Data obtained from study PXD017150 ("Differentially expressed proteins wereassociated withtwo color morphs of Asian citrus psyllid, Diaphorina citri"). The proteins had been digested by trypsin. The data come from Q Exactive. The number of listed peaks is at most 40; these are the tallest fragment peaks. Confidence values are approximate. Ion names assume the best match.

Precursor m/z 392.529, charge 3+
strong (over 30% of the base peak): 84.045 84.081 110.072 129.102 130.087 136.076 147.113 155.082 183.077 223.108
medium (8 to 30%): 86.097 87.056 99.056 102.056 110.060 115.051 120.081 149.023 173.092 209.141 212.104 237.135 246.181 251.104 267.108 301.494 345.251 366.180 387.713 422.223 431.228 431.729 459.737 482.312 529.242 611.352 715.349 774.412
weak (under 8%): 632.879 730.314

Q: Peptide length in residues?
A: It contains 11 residues.

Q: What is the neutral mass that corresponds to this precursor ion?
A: The expression (m/z − 1.00728) × 3 evaluates to 1174.565 Da.

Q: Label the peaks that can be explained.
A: 147.113 y1+, 246.181 y2+, 345.251 y3+, 482.312 y4+, 611.352 y5+, 774.412 y6+, 387.713 y6++, 431.228 y7++, 459.737 y8++, 129.102 y1-H2O+, 130.087 y1-NH3+, 422.223 y7-H2O++, 183.077 b2-H2O+, 102.056 a1+, 173.092 a2+, 87.056 int. GG-CO, 115.051 int. GG, 209.141 int. HV-CO, 223.108 int. SY-CO, 237.135 int. HV, 251.104 int. SY, 267.108 int. EH, 366.180 int. EHV, 529.242 int. YEHV, 84.045 Imm-E-H2O, 84.081 Imm-K-NH3, 110.072 Imm-H, 136.076 Imm-Y

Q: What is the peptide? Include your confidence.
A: EAGGSYEHVVK
Match probability: 99%
Also possible: none close

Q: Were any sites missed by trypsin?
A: None were missed.

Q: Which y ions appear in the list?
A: y1, y2, y3, y4, y5, y6, y7 and y8.